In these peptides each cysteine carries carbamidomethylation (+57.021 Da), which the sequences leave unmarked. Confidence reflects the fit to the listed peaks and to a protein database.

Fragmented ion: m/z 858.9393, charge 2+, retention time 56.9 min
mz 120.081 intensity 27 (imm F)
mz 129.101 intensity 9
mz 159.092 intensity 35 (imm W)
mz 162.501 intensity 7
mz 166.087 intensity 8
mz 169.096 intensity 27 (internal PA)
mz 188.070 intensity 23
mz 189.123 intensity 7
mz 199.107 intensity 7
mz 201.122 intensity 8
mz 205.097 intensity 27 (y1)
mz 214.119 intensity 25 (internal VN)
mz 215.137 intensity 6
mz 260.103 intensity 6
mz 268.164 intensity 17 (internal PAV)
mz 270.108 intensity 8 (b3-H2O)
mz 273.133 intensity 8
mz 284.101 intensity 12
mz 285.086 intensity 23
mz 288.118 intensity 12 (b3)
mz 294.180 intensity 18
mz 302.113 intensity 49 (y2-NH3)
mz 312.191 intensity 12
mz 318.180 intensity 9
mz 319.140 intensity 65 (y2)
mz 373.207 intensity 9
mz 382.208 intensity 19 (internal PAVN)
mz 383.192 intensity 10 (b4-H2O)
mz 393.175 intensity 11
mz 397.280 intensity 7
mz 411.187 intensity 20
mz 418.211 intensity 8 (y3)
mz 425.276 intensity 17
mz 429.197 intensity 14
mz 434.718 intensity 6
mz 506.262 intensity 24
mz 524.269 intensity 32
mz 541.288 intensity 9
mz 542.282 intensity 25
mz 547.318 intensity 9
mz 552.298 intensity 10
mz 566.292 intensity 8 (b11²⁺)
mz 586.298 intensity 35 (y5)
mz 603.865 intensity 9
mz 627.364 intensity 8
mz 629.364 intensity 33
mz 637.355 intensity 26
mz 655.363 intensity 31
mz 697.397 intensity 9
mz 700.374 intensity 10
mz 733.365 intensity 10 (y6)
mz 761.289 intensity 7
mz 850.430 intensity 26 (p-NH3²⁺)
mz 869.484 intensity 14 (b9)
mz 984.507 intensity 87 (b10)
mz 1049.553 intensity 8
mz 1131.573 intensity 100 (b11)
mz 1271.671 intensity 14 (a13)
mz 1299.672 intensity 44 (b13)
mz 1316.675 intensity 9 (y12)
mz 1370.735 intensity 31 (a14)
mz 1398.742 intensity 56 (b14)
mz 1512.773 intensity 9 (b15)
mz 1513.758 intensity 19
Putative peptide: ATDIAARGLDFPAVNW [99%]
Modifications: none
Formula: C78H117N21O23
Intensity explained: 60%
Bonds covered: 8 of 15
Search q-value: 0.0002
Protein match: Probable ATP-dependent RNA helicase DDX10 (DDX10, Q13206)
Taxon: Homo sapiens
Observed mass: 1715.864 Da
Order not fixed by the main ion series: A1-D3, A5-L9, P12-A13

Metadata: The specimen is from Homo sapiens. Conditions of this sample: strain: HEK 293T; extract: chymotrypsin digest. Digested with chymotrypsin. The mass spectrometer used was Q Exactive, with HCD as the fragmentation method.